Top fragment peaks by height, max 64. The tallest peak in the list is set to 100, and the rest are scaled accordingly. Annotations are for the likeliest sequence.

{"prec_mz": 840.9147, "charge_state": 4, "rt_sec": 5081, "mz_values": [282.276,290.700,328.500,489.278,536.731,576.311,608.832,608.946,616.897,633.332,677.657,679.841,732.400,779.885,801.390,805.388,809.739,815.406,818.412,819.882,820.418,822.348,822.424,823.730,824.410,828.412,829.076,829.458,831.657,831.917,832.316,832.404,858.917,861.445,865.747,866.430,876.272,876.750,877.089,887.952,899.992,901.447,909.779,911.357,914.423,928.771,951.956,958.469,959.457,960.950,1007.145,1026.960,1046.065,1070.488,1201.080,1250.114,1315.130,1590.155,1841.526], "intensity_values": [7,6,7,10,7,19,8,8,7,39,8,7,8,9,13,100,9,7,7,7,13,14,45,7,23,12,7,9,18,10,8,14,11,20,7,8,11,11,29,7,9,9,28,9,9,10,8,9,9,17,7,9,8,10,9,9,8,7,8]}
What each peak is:
y4: 489.28
y5 +S: 576.31
y6 +G: 633.33
y7 +V: 732.40
y8 +E: 861.45
y14++: 779.89
y15++ +A: 815.41
y16++ +S: 858.92
y18++ +GM(ox): 960.95
b17++: 901.45
b23++: 1250.11
b24+++ +E: 876.75
b25+++ +V: 909.78
y18-H2O++: 951.96
b24+++ isotope: 877.09
Putative peptide: KLNIPADQVELSMGM(ox)SADFQHAVEVGSTNVR isolated at M+1 (0.40); or KLN(deam)IPADQVELSMGM(ox)SADFQHAVEVGSTNVR (0.20); or KLNIPADQ(deam)VELSMGM(ox)SADFQHAVEVGSTNVR (0.15); or another sequence or form (0.25)
Neutral mass: 3359.630 Da (M+1 peak)

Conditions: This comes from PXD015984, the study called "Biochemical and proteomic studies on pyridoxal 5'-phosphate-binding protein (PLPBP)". The sample under study is from Homo sapiens. Structural study of the conserved pyridoxal 5'-phosphate-binding protein (PLPBP, PROSC) using cross-linking mass spectrometry. The protein was cross-linked with DSSO at two ratios, and the dimer and monomer forms were analysed by EThcD or MS3-based acquisition. Conditions of this sample: treatment: DSSO cross-linking. The sample was digested using trypsin. The spectra come from Orbitrap Fusion ETD, and fragmentation was by CID.